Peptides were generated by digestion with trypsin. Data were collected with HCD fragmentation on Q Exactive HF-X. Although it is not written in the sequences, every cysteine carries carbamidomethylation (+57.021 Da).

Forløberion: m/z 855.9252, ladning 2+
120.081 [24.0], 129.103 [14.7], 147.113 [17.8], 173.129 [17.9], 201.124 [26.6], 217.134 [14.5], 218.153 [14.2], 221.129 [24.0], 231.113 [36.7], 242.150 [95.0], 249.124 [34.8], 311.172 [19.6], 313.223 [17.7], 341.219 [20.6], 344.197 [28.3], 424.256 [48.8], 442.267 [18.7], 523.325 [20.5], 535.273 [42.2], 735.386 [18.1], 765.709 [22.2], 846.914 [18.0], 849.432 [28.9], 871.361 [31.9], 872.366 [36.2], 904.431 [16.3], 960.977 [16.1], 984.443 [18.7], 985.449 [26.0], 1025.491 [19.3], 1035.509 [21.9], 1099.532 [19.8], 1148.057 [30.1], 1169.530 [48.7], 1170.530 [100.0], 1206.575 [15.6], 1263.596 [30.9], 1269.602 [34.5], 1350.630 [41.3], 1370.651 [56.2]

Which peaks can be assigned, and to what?
129.10 -> y1-H2O | 147.11 -> y1 | 201.12 -> y2-NH3 | 218.15 -> y2 | 242.15 -> b3 | 313.22 -> a4 | 341.22 -> b4 | 424.26 -> b5-H2O | 442.27 -> b5 | 523.33 -> b6-H2O | 846.91 -> prec-H2O^2+ | 871.36 -> y7 | 984.44 -> y8 | 1170.53 -> y10 | 1269.60 -> y11 | 1370.65 -> y12

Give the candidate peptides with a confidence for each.
GALVTVGQ[+0.9840]LSCYDQAK, fairly confident